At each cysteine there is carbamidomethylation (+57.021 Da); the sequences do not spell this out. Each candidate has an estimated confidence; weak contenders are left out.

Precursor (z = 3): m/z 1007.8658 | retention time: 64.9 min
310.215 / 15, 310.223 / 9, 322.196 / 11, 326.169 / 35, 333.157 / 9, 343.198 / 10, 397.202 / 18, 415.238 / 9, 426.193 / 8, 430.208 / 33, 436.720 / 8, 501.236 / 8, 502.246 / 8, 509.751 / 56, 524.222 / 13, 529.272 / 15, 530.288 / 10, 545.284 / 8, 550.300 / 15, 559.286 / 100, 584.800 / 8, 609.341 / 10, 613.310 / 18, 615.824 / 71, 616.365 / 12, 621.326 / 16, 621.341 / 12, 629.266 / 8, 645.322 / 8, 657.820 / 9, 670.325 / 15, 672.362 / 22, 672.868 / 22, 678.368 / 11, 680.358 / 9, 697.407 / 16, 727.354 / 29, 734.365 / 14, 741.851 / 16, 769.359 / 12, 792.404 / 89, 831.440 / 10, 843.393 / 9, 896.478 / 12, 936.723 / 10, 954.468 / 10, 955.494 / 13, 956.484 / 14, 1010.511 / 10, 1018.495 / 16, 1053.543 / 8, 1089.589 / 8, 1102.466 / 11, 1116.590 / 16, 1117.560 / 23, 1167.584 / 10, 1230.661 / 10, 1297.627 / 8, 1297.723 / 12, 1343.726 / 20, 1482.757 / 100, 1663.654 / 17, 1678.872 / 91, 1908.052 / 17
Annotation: no assignments
Candidate sequences: no confident match

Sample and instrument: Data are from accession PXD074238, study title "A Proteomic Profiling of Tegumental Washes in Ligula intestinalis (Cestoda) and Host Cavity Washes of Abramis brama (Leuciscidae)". Peptides were generated by digestion with trypsin. Mass spectrometer used: timsTOF Pro.